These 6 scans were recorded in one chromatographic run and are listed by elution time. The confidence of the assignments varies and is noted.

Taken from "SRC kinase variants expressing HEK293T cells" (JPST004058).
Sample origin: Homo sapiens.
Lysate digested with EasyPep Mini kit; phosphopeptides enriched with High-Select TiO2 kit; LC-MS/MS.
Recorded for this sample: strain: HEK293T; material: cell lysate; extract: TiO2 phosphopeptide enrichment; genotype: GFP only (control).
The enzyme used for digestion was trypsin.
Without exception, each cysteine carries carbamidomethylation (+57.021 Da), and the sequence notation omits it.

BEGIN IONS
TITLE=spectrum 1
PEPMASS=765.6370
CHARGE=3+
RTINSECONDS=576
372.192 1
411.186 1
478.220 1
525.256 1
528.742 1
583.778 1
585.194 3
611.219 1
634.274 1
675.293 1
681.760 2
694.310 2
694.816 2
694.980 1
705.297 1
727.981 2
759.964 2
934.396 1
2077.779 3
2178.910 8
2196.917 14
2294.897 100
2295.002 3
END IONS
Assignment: S[Phospho]SSKDS[Phospho]RPSQAAGDNQGDEAK
Match probability: 0.30
Other contenders: SSS[Phospho]KDS[Phospho]RPSQAAGDNQGDEAK - 0.20; SS[Phospho]SKDS[Phospho]RPSQAAGDNQGDEAK - 0.20
Observed mass: 2293.889 Da
Fragment annotation (first sequence): 372.192 b4-H3PO4, 585.194 b5, 681.760 b12++, 694.310 y14++, 694.816 y14++ iso1, 759.964 precursor-NH3+++, 2077.779 b19, 2294.897 precursor

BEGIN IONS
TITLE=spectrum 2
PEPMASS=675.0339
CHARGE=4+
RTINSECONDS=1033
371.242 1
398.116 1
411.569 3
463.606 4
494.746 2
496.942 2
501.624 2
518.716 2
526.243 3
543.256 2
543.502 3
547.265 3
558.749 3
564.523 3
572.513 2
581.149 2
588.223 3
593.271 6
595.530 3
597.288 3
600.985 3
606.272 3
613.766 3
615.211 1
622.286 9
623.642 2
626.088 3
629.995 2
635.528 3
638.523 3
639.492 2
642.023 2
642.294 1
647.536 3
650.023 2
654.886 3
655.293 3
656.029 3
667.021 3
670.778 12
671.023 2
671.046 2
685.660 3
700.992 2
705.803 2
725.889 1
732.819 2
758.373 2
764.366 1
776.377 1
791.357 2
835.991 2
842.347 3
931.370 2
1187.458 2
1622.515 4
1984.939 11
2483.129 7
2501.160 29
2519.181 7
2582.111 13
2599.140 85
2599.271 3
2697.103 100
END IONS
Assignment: DNS[Phospho]NSDS[Phospho]EGEDRRPAGPPREPVR
Match probability: 0.30
Other contenders: DNSNS[Phospho]DS[Phospho]EGEDRRPAGPPREPVR - 0.25
Observed mass: 2696.106 Da
Fragment annotation (first sequence): 371.242 y3, 501.624 y13+++, 615.211 b6-H3PO4, 670.778 precursor-NH3++++, 671.023 precursor-NH3++++ iso1, 1622.515 b13, 1984.939 y17, 2582.111 y22

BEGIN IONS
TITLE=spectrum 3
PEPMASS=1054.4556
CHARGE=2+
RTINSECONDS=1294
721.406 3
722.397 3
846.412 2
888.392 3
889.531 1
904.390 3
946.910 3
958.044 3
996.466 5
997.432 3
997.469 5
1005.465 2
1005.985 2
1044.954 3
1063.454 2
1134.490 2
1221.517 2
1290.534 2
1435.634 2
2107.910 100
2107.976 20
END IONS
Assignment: AGSSPCLGSSSAASS[Phospho]PPPPASR
Match probability: 0.55
Observed mass: 2106.897 Da
Fragment annotation: 721.406 y7, 904.390 b10, 1435.634 y15

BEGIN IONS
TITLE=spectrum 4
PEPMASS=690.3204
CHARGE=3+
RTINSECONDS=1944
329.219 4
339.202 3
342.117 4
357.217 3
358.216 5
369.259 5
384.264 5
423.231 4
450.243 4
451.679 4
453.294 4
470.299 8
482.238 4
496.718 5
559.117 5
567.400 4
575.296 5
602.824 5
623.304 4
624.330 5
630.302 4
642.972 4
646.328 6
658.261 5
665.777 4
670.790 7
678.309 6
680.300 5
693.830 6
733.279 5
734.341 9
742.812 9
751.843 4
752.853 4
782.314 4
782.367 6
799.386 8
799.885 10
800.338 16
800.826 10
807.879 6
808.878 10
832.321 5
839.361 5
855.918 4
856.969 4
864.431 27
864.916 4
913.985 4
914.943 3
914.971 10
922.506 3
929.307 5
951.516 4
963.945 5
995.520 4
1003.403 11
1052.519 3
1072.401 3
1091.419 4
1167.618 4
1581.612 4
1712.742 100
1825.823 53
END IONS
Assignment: GSVILDSGHLSTAS[Phospho]SSDDLK
Match probability: 0.45
Other contenders: GSVILDSGHLSTASS[Phospho]SDDLK - 0.25; GSVILDSGHLSTASSS[Phospho]DDLK - 0.15
Protein match: Unconventional myosin-XVIIIa (MYO18A, Q92614)
Observed mass: 2067.939 Da
Fragment annotation (first sequence): 329.219 a4, 339.202 b4-H2O, 357.217 b4, 451.679 y8++, 470.299 b5, 575.296 b12-H2O++, 670.790 y12++, 693.830 y14-H3PO4++, 742.812 y14++, 800.338 y15++, 807.879 y16-H3PO4++, 864.431 y17-H3PO4++, 1003.403 y9, 1167.618 b12, 1712.742 y16, 1825.823 y17

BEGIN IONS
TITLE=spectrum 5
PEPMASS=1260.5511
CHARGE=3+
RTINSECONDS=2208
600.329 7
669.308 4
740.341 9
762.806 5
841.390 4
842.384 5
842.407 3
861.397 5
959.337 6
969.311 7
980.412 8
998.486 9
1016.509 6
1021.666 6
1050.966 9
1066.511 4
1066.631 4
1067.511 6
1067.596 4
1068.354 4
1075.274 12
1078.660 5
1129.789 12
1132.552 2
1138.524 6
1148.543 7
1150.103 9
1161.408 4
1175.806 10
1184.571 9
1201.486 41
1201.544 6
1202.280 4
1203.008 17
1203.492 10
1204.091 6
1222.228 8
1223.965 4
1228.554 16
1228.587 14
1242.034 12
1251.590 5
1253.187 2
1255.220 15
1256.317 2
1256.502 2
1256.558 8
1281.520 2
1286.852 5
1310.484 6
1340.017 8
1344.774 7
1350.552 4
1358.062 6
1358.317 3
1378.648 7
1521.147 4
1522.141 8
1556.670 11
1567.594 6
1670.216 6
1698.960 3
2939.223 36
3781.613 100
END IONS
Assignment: IEEAPEATPQPSQPGPSS[Phospho]PISLSAEEENAEGEVS[Phospho]R
Match probability: 0.35
Other contenders: IEEAPEATPQPSQPGPS[Phospho]SPISLSAEEENAEGEVS[Phospho]R - 0.10; IEEAPEATPQPSQPGPSSPIS[Phospho]LSAEEENAEGEVS[Phospho]R - 0.05
Observed mass: 3778.631 Da
Fragment annotation (first sequence): 669.308 b6, 740.341 b7, 841.390 b8, 1066.511 b10, 1201.486 y22++, 1256.502 y23-H2O++, 1310.484 y11-H2O, 1378.648 b13, 2939.223 y27

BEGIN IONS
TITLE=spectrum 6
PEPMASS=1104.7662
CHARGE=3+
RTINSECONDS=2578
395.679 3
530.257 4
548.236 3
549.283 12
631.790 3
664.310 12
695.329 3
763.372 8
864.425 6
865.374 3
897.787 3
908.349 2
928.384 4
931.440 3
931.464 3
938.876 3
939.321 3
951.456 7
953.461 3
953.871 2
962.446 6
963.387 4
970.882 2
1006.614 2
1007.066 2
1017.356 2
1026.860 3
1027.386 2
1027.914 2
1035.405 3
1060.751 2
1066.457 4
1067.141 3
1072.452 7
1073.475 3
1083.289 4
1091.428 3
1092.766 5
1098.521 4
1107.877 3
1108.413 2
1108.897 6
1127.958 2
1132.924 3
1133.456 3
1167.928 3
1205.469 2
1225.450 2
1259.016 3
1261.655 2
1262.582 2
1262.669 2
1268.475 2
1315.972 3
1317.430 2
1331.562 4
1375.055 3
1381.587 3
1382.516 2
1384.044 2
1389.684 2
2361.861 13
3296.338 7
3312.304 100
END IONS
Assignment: S[Phospho]AVHY[Phospho]DEESGSEEETLQYFSTVDPNYR
Match probability: 0.20
Other contenders: SAVHY[Phospho]DEES[Phospho]GSEEETLQYFSTVDPNYR - 0.15; S[Phospho]AVHYDEES[Phospho]GSEEETLQYFSTVDPNYR - 0.10; S[Phospho]AVHYDEESGS[Phospho]EEETLQYFSTVDPNYR - 0.10
Observed mass: 3311.277 Da
Fragment annotation (first sequence): 549.283 y4, 664.310 y5, 695.329 y11++, 763.372 y6, 864.425 y7, 931.440 y15++, 951.456 y8, 1017.356 b17-H2O++, 1098.521 y9, 1107.877 b18++, 1382.516 b23++, 2361.861 b19, 3312.304 precursor